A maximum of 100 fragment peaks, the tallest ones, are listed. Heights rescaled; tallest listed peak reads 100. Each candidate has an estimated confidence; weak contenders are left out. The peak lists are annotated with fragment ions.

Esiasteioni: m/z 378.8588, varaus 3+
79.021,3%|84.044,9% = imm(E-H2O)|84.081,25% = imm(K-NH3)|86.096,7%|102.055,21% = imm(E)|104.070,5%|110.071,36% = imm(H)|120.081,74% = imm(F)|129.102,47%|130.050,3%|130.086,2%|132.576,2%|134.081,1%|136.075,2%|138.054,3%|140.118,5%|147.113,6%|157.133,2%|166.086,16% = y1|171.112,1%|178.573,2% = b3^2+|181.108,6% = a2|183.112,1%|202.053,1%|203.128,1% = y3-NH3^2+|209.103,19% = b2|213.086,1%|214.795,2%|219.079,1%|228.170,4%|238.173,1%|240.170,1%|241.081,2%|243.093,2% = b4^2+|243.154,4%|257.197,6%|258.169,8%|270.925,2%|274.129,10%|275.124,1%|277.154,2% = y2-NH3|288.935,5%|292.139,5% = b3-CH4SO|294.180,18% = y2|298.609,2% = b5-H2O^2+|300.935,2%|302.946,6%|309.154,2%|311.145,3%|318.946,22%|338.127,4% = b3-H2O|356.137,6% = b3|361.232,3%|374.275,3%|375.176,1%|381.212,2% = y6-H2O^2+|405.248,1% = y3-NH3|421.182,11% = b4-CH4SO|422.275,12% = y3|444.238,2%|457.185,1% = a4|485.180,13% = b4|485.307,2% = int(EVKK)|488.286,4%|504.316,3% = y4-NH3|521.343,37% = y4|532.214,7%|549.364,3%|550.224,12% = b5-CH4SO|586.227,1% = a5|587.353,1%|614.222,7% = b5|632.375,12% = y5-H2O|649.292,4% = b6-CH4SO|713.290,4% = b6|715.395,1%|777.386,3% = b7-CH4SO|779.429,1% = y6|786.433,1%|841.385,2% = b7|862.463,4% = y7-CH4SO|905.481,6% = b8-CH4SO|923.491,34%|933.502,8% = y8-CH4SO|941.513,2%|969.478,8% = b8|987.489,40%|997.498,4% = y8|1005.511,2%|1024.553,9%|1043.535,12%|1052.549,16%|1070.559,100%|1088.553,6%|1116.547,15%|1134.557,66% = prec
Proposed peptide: HAM[Oxidation]EEVKKF (prob. 99%)
PTMs: oxidation on M3 | Elemental formula: C50H79N13O15S | Theoretical neutral mass: 1133.5539 Da | Matched intensity: 52% | Protein: KH domain-containing, RNA-binding, signal transduction-associated protein 1 (KHDRBS1, Q07666) | Position in protein: 246-254 | Organism: Homo sapiens | Order not fixed by the main ion series: none

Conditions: Species listed for the study: Homo sapiens and Human immunodeficiency virus 1. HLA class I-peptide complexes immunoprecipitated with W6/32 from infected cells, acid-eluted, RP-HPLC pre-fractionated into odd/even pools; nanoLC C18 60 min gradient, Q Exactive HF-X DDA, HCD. Sample details: strain: CD4.221-C*12:02; material: B lymphoblastoid cells; treatment: HIV-1 NL4-3 infection; genotype: virus wild type; time: 3 days post infection; extract: HLA class I peptides (W6/32 immunoprecipitation); fraction: odd fraction pool. Protease treatment was omitted before the peptides were measured.